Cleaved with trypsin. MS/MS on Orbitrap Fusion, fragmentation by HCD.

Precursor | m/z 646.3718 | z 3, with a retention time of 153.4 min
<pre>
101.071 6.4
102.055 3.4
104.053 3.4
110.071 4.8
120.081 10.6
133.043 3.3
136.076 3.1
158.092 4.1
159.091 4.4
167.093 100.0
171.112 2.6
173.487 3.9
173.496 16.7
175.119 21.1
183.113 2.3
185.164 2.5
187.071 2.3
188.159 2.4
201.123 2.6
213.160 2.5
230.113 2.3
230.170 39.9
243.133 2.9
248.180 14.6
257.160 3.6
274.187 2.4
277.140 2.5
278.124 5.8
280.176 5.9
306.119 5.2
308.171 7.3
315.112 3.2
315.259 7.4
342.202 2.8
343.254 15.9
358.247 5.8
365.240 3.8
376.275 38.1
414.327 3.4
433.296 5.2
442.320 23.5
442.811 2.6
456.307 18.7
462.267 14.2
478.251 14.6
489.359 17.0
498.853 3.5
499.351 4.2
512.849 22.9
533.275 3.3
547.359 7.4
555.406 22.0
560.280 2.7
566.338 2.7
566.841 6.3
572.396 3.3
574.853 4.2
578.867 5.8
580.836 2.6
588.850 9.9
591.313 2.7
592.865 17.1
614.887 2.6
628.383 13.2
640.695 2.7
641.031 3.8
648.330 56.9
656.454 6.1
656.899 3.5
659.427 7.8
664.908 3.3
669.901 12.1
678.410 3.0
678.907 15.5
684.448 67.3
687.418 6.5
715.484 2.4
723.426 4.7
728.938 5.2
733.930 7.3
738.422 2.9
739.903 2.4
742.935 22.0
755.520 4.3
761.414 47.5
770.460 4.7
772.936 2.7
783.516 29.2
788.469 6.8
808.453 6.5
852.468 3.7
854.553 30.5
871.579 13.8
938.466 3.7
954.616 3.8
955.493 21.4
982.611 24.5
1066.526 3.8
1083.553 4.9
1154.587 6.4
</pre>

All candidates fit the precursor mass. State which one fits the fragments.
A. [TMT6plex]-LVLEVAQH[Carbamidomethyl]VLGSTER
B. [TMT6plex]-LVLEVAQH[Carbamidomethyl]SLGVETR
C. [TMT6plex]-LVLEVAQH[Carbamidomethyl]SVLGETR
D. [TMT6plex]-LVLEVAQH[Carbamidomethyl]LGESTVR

The peptide is [TMT6plex]-LVLEVAQH[Carbamidomethyl]LGESTVR (D). Matched b and y ion counts: 15 for A, 14 for B, 14 for C and 19 for D.

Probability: 90%
Matched peaks:
101.071 → imm. Q
102.055 → imm. E
110.071 → imm. H
158.092 → y1-NH3
171.112 → internal-VA
175.119 → y1
183.113 → internal-TV-H2O
185.164 → internal-VL-CO
187.071 → internal-GE
201.123 → internal-TV
213.160 → internal-VL
230.170 → cleaved tag
243.133 → internal-LE
257.160 → y2-NH3
274.187 → y2
280.176 → internal-H[Carbamidomethyl]L-CO
308.171 → internal-H[Carbamidomethyl]L
315.259 → a1
342.202 → internal-VLE
343.254 → b1
414.327 → a2
442.320 → b2
462.267 → y4
478.251 → y8 2+
533.275 → y9-H2O 2+
555.406 → b3
588.850 → b8 2+
591.313 → y5
640.695 → precursor-NH3 3+
641.031 → precursor-NH3 3+ isotope
648.330 → y6
656.454 → a4
684.448 → b4
738.422 → b11 2+
755.520 → a5
761.414 → y7
772.936 → b12-H2O 2+
783.516 → b5
854.553 → b6
938.466 → y8-NH3
954.616 → a7
955.493 → y8
982.611 → b7
1066.526 → y9-NH3
1083.553 → y9
1154.587 → y10